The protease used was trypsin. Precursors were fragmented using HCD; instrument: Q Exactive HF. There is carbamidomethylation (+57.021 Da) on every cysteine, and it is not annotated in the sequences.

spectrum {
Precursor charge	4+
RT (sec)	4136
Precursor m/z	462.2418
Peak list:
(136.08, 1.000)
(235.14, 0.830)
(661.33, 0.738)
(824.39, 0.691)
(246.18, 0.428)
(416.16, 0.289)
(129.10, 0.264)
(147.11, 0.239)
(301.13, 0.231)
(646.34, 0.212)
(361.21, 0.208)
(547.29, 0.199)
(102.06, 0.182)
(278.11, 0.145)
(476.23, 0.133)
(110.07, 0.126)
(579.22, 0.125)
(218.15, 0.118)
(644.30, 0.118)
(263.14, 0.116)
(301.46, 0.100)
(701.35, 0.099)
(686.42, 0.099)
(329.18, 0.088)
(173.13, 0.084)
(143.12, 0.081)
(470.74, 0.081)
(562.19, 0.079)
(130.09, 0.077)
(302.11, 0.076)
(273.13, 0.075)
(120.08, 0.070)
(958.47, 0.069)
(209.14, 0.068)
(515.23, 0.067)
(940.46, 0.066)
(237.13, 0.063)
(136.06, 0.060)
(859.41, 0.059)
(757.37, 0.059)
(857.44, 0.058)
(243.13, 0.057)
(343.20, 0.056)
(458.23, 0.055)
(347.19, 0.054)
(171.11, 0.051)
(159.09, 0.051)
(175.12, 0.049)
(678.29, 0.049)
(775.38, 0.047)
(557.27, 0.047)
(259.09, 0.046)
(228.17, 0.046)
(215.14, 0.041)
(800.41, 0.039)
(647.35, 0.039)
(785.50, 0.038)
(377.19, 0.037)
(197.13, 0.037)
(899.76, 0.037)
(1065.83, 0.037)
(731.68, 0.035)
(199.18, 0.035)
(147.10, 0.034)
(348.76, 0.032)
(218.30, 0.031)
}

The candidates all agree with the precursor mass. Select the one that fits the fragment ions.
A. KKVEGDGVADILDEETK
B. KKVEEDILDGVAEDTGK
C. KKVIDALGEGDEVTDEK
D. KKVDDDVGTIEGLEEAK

D, namely KKVDDDVGTIEGLEEAK. Matched b and y fragment ions: 4 for A, 3 for B, 3 for C and 12 for D.

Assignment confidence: 0.99
Assignments: 102.06 [imm. E], 129.10 [b2(2+)], 130.09 [y1-17], 147.11 [y1], 218.15 [y2], 329.18 [y3-18], 343.20 [int. KVD], 347.19 [y3], 458.23 [y4-18], 470.74 [b9-18(2+)], 476.23 [y4], 646.34 [y6], 701.35 [b6], 757.37 [y7-18], 775.38 [y7], 800.41 [b7], 857.44 [b8], 859.41 [y16(2+)], 940.46 [b9-18], 958.47 [b9]
Probable co-eluting peptide: VYNWDVK, charge 2, m/z 462.24; its peaks: 246.18 [y2], 263.14 [b2], 361.21 [y3], 547.29 [y4], 661.33 [y5], 678.29 [b5], 824.39 [y6]